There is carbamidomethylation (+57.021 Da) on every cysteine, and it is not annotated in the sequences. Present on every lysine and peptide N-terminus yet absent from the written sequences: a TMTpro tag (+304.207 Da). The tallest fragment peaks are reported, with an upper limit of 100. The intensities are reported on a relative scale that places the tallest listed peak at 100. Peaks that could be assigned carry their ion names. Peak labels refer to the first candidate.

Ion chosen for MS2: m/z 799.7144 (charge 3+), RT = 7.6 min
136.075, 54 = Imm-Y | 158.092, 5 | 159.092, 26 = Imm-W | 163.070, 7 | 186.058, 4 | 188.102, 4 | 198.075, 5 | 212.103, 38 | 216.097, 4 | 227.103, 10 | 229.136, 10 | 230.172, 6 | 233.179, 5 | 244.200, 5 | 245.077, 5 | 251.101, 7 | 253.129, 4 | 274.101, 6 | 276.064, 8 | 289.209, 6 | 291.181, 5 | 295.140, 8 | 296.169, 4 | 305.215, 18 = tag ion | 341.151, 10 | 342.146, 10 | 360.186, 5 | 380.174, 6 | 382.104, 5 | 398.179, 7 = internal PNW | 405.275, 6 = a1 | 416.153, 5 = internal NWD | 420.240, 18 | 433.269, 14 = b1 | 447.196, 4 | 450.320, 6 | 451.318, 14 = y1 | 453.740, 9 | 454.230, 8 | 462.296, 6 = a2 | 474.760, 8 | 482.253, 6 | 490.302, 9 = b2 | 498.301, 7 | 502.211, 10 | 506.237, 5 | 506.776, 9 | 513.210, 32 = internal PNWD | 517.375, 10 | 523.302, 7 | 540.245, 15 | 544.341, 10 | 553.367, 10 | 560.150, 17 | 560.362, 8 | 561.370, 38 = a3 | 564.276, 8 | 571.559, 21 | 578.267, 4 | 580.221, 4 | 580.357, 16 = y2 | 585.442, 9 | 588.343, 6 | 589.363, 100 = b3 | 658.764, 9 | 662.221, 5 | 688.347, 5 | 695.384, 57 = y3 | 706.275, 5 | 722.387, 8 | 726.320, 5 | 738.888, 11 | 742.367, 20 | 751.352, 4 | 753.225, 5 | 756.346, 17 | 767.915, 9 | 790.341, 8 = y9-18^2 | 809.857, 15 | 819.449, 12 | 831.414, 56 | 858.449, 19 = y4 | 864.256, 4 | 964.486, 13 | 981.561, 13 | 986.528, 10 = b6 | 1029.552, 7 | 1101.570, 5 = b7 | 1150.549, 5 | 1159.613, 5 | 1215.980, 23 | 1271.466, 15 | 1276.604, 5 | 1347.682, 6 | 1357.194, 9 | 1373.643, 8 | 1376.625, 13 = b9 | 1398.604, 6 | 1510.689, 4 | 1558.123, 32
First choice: QGVPNWDCDYYDEK
Confidence in the match: 99%
Could also be: none close
Formula: C94[13C]14H155N21[15N]4O34S
Calculated monoisotopic mass: 2396.1240 Da
Intensity explained: 38%
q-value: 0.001
Source protein: Methionine--tRNA ligase, mitochondrial (MARS2, Q96GW9)
Position in protein: 377-390
Protein's organism: Homo sapiens
Precursor neutral mass: 2396.121 Da

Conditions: organism=Homo sapiens. Sample conditions: run type: fraction series; material: spinal cord tissue; extract: high-pH reversed-phase peptide fraction; fraction: 55. Proteins were proteolysed with trypsin. Instrument used: Orbitrap Astral. Fragmentation used: HCD.